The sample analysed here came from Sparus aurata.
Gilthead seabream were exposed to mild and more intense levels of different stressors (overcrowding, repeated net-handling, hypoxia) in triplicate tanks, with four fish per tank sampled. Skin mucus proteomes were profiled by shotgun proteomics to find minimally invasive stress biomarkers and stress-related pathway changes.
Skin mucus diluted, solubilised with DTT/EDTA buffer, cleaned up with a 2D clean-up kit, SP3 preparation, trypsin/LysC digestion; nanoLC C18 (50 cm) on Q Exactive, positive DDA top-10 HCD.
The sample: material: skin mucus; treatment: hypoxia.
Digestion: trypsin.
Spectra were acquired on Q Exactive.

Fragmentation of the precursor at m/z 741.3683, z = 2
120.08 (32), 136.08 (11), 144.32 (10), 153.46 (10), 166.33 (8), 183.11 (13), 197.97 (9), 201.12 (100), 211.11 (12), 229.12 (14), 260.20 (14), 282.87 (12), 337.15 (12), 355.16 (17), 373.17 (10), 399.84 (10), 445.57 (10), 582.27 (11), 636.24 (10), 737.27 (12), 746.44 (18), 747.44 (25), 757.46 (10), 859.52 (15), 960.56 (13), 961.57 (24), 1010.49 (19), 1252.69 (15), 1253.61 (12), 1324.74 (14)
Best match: EVGSVSDIIFEMR
Reliability: 90%
PTMs: none; Precursor mass error: -0.8 ppm; Matched intensity: 45%; Bond coverage: 4 of 12; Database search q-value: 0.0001; Measured neutral mass: 1480.722 Da; Residues whose order the peaks leave open: E1-V2, G3-S4, S6-I9, F10-R13
Fragment ions: 582.27 (y4), 1010.49 (y8), 1253.61 (y11), 229.12 (b2), 373.17 (b4), 211.11 (b2-H2O), 355.16 (b4-H2O), 201.12 (a2), 120.08 (imm. F)